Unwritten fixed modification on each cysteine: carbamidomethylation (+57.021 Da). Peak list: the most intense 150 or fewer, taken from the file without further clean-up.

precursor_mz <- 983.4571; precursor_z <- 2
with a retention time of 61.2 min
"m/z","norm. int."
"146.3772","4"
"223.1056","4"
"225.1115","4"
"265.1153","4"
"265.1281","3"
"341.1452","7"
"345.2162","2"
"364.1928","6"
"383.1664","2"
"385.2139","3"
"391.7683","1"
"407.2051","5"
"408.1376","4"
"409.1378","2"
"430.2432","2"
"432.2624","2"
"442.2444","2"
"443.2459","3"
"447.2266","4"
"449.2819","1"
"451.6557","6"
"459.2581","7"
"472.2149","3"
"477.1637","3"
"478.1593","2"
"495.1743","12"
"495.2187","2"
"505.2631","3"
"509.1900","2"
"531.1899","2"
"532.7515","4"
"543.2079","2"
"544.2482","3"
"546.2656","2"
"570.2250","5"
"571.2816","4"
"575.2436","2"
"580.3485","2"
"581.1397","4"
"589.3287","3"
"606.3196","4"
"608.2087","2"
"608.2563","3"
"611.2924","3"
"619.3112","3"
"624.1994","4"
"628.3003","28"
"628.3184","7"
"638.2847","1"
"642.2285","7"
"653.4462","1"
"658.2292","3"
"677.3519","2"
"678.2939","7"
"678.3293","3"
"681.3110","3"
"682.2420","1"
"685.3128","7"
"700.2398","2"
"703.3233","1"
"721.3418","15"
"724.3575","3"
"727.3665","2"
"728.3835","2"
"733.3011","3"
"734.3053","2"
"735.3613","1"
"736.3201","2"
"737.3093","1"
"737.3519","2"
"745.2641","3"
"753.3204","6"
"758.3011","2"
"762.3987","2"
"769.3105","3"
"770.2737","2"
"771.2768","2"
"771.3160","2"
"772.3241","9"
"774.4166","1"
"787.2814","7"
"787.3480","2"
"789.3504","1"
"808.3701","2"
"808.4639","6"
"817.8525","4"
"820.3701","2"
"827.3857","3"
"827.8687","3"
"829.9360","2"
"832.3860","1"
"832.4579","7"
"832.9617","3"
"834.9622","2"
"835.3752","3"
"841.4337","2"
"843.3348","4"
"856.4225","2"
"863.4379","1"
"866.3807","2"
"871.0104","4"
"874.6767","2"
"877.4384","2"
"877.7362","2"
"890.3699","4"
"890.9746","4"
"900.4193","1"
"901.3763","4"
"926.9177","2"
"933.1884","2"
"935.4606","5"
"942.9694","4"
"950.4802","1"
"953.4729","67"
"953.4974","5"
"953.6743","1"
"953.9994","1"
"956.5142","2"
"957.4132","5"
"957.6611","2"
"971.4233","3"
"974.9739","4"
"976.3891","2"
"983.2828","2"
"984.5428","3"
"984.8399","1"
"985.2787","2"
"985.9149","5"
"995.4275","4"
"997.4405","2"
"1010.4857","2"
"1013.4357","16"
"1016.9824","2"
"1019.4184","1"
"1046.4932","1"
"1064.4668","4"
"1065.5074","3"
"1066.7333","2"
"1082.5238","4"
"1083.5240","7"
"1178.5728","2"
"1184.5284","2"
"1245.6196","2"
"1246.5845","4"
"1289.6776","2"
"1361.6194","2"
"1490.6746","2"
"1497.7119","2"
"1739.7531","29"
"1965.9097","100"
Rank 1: LLSYEDYEPEVGEGHTK 99%
Modified residues: none
Formula: C87H128N20O32
Backbone bonds with an ion: 12 of 16
Source protein: Membrane glycoprotein spo14 (spo14, Q10659)
Order taken from the database: S3-E5, H15-K17
What each peak is: 385.2139 [y_3] | 442.2444 [y_4] | 459.2581 [b_4-H2O] | 495.1743 [SYED internal] | 532.7515 [y_10-H2O^2] | 571.2816 [y_5] | 606.3196 [b_5] | 611.2924 [y_6-NH3] | 628.3003 [y_6] | 703.3233 [b_6-H2O] | 721.3418 [b_6] | 727.3665 [y_7] | 736.3201 [y_13-H2O^2] | 817.8525 [y_14-H2O^2] | 856.4225 [y_8] | 866.3807 [b_7-H2O] | 926.9177 [y_16^2] | 935.4606 [y_9-H2O] | 953.4729 [y_9] | 995.4275 [b_8-H2O] | 1013.4357 [b_8] | 1065.5074 [y_10-NH3] | 1082.5238 [y_10] | 1739.7531 [y_15] | 1965.9097 [precursor]

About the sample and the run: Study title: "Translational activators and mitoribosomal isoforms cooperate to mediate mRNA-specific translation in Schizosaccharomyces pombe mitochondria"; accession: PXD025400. Organism(s): Schizosaccharomyces pombe 927. Proteolytic enzyme: trypsin. MS instrument: timsTOF Pro.